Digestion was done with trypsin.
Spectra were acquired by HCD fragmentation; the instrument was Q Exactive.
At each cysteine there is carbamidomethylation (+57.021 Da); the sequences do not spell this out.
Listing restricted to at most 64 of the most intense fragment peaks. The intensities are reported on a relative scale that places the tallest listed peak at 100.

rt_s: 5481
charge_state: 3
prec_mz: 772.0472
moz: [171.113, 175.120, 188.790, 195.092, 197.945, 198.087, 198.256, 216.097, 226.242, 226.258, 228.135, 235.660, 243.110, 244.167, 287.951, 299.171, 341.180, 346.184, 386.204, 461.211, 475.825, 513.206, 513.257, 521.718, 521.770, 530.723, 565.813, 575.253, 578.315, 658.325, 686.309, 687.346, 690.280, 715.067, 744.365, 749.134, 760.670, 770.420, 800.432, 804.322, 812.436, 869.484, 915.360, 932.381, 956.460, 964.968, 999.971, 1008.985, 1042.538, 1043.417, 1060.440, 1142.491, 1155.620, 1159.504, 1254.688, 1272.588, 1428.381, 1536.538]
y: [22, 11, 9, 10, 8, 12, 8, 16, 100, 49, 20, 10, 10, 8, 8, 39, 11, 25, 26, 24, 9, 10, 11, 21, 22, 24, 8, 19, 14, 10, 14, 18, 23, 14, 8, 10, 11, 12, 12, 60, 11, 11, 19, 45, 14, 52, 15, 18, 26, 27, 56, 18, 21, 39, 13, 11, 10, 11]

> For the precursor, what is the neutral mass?
By the relation M = (m/z − 1.00728) × 3, M is 2313.120 Da.

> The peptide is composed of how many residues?
Residues: 21.

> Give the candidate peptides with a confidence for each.
AVQSPGFLNQLVQQNN[Deamidated]NDGNR
Match probability: 95%
Runners-up: none in contention

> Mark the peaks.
[(171.113, "b2"), (175.120, "y1"), (198.087, "QS-18 internal"), (216.097, "QS internal"), (228.135, "VQ internal"), (243.110, "NQ internal"), (299.171, "b3"), (346.184, "y3"), (386.204, "b4"), (461.211, "y4"), (521.718, "y9-18^2"), (530.723, "y9^2"), (575.253, "y5"), (687.346, "b7"), (690.280, "y6"), (800.432, "b8"), (804.322, "y7"), (915.360, "y8-17"), (932.381, "y8"), (956.460, "y17-17^2"), (964.968, "y17^2"), (999.971, "y18-17^2"), (1042.538, "b10"), (1043.417, "y9-17"), (1060.440, "y9"), (1142.491, "y10-17"), (1155.620, "b11"), (1159.504, "y10"), (1254.688, "b12"), (1272.588, "y11")]

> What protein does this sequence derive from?
Heat stress transcription factor A-1b (HSFA1B, O81821), residues 203 to 223; number of other genes with the same peptide: 3.

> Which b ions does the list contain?
b2, b3, b4, b7, b8, b10, b11 and b12.

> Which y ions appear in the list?
y1, y3, y4, y5, y6, y7, y8, y9, y10, y11 and y17.

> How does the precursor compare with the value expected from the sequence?
Computed m/z 772.0439, giving +4.3 ppm error.